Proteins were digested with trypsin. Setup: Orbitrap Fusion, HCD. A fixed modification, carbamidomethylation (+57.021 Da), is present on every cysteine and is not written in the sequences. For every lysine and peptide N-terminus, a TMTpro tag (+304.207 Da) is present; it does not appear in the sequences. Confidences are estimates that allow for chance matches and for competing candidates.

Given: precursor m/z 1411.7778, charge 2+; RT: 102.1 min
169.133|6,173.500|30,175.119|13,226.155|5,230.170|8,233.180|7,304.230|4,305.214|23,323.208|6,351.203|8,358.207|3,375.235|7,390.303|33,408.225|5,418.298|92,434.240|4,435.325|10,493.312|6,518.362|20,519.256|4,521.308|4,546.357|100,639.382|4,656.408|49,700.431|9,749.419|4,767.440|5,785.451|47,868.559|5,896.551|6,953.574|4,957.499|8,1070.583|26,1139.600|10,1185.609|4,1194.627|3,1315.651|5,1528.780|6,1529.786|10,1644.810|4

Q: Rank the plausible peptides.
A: LQPGPVGLLDTIEDLGDEPALSLR
Assignment confidence: almost certain, 99%

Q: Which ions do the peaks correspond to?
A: {"175.119": "y1", "305.214": "whole tag", "351.203": "PGPV internal", "358.207": "y3-NH3", "375.235": "y3", "390.303": "a1", "408.225": "PGPVG internal", "418.298": "b1", "518.362": "a2", "521.308": "PGPVGL internal", "546.357": "b2", "639.382": "y6-NH3", "656.408": "y6", "700.431": "b4", "767.440": "y7-H2O", "785.451": "y7", "868.559": "a6", "896.551": "b6", "953.574": "b7", "957.499": "y9", "1070.583": "y10", "1185.609": "y11", "1194.627": "y23-NH3 2+", "1528.780": "y14", "1529.786": "y14 isotope"}